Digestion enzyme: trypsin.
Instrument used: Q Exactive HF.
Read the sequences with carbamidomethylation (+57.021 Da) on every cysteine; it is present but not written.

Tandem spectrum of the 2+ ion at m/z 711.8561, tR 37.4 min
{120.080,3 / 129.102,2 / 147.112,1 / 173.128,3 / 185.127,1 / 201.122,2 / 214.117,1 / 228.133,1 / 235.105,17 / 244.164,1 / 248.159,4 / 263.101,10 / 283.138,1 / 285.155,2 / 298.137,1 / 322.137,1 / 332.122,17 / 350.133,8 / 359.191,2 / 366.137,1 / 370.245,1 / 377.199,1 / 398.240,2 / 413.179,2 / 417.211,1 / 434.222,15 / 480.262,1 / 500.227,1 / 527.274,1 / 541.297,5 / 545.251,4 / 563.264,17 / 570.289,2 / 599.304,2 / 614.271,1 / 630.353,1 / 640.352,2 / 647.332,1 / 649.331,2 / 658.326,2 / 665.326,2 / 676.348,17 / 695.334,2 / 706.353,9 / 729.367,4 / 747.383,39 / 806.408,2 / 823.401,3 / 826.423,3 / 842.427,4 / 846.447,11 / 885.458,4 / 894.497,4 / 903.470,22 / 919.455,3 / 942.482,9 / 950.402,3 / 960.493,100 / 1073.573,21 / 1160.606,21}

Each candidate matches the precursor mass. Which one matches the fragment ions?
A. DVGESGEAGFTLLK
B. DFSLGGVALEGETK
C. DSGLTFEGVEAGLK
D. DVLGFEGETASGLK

B: DFSLGGVALEGETK.

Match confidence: high, 99%
Fragment assignments: [(960.493, "y10+"), (747.383, "y7+"), (903.470, "y9+"), (1160.606, "y12+"), (1073.573, "y11+"), (676.348, "y6+"), (332.122, "b3-H2O+"), (235.105, "a2+"), (563.264, "y5+"), (434.222, "y4+"), (846.447, "y8+"), (263.101, "b2+"), (942.482, "y10-H2O+"), (350.133, "b3+"), (842.427, "b9-H2O+"), (885.458, "y9-H2O+"), (729.367, "y7-H2O+"), (248.159, "y2+"), (545.251, "y5-H2O+"), (120.080, "F immonium"), (173.128, "internal SL-CO"), (129.102, "y1-H2O+"), (285.155, "internal GGVA"), (201.122, "internal SL"), (359.191, "y3-H2O+"), (185.127, "internal AL"), (214.117, "internal GGV"), (147.112, "y1+"), (228.133, "internal LGG"), (322.137, "a3+"), (377.199, "y3+")]